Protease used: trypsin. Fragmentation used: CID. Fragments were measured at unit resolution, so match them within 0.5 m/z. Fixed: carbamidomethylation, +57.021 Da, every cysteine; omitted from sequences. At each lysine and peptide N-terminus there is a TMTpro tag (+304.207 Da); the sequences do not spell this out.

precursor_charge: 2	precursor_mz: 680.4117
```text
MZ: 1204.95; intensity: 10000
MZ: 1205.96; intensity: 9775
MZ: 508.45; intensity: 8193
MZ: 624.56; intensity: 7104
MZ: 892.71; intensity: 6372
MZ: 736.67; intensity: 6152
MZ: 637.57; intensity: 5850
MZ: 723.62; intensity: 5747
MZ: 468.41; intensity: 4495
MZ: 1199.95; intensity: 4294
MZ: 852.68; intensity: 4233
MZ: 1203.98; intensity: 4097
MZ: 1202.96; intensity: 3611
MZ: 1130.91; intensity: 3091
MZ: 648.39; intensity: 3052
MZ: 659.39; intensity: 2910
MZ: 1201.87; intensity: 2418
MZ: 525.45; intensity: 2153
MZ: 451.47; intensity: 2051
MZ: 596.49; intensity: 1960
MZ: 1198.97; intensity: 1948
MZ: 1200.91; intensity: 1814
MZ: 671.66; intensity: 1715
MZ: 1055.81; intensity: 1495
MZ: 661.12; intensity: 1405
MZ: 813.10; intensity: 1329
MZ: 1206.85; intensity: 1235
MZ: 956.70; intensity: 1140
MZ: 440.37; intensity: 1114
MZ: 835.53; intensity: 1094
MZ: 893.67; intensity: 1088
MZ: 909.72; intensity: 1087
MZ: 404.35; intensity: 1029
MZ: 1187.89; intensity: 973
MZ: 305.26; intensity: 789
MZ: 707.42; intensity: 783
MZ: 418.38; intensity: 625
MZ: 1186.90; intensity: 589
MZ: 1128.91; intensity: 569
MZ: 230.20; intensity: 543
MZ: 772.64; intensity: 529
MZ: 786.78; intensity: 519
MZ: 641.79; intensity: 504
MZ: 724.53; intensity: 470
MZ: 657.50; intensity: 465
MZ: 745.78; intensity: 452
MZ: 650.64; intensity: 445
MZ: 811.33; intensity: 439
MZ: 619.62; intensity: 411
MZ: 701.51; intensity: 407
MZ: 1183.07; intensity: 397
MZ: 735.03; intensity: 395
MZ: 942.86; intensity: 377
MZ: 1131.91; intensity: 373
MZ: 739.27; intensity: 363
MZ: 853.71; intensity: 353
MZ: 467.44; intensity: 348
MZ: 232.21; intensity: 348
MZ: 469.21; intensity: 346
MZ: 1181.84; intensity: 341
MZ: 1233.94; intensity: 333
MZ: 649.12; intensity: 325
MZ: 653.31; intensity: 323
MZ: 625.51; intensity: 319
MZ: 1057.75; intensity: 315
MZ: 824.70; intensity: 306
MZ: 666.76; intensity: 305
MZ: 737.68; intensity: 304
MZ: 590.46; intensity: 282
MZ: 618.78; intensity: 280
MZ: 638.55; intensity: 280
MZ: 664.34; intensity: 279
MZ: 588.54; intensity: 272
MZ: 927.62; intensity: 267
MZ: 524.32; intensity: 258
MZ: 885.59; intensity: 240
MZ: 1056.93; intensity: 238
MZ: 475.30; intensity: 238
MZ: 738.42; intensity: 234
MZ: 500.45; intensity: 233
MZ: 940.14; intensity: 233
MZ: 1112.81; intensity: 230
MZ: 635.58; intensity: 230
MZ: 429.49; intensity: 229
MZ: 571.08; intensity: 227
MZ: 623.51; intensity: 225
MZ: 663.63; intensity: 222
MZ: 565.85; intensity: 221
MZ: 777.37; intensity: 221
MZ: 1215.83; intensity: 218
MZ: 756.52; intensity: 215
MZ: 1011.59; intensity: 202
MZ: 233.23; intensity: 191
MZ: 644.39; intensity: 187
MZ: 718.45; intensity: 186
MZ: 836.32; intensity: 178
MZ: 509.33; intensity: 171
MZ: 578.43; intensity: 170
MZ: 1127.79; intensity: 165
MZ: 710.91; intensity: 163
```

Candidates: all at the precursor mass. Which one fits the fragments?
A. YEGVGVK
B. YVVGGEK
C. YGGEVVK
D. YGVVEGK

Candidate D: YGVVEGK. b and y ions with a match: 4 for A, 7 for B, 9 for C and 13 for D.

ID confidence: 0.99
Fragment assignments:
- 451.47: y1
- 508.45: y2
- 637.57: y3
- 736.67: y4
- 835.53: y5
- 892.71: y6
- 468.41: b1
- 525.45: b2
- 624.56: b3
- 723.62: b4
- 852.68: b5
- 909.72: b6
- 619.62: y3-H2O
- 440.37: a1
- 596.49: a3
- 671.66: prec-H2O++
- 469.21: b1 isotope
- 509.33: y2 isotope
- 625.51: b3 isotope
- 638.55: y3 isotope
- 724.53: b4 isotope
- 737.68: y4 isotope
- 853.71: b5 isotope
- 893.67: y6 isotope